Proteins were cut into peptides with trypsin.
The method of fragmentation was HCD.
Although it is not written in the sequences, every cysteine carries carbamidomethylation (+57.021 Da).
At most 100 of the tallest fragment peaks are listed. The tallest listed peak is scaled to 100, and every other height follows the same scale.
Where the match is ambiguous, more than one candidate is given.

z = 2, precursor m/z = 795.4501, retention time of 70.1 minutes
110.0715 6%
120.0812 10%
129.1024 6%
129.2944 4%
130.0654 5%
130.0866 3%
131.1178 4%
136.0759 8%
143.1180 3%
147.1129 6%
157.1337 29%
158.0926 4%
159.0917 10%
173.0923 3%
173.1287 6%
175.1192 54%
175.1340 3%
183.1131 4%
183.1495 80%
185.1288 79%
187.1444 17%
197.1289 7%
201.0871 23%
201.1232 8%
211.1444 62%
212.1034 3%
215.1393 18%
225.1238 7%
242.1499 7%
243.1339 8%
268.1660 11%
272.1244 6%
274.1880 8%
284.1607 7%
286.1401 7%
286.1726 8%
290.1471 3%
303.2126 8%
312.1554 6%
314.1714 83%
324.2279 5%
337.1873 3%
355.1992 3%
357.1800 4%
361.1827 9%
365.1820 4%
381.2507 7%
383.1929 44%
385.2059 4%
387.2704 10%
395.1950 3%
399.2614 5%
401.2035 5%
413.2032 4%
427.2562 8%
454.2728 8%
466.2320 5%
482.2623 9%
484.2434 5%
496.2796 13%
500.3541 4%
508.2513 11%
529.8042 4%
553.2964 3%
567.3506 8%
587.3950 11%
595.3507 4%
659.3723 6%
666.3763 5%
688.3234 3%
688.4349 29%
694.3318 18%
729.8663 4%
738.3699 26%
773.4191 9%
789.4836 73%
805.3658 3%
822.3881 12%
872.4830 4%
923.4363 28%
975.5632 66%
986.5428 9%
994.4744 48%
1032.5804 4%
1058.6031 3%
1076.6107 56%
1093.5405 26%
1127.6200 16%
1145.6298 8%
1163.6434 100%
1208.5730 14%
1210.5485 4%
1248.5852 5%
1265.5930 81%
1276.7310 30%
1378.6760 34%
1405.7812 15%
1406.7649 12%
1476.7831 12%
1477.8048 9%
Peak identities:
- y1+, 175.1192
- y2+, 274.1880
- y3+, 387.2704
- y4+, 500.3541
- y6+, 688.4349
- y7+, 789.4836
- y8+, 975.5632
- y9+, 1076.6107
- y10+, 1163.6434
- y11+, 1276.7310
- y12+, 1405.7812
- b2+, 185.1288
- b3+, 314.1714
- b4+, 427.2562
- y1-NH3+, 158.0926
- y9-H2O+, 1058.6031
- y9-H2O++, 529.8042
- y10-H2O+, 1145.6298
- b5-H2O+, 496.2796
- a2+, 157.1337
- a4+, 399.2614
- internal-AE-CO, 173.0923
- internal-LS-CO, 173.1287
- internal-LS-H2O, 183.1131
- internal-AE, 201.0871
- internal-LS, 201.1232
- internal-EL-CO, 215.1393
- internal-EL-H2O, 225.1238
- internal-EL, 243.1339
- internal-AELS, 401.2035
- imm W, 159.0917
Possible sequences:
- IAELSTWTTSLLVR, probability 99%
Modifications: none | Elemental formula: C72H120N18O22 | Calculated mass: 1588.8825 Da | Error: +2.0 ppm | Observed mass: 1588.886 Da | Order not shown by the fragments: I1-A2, T9-S10
Likely also present: LPIGDVATQWFADR, charge 2, m/z 794.91; its peaks: b2+ 211.1444, y2+ 290.1471, b3+ 324.2279, y3+ 361.1827, b4+ 381.2507, y4+ 508.2513, y5+ 694.3318, y6+ 822.3881, y7+ 923.4363, y8+ 994.4744, y9+ 1093.5405, y10+ 1208.5730, y11+ 1265.5930, y12+ 1378.6760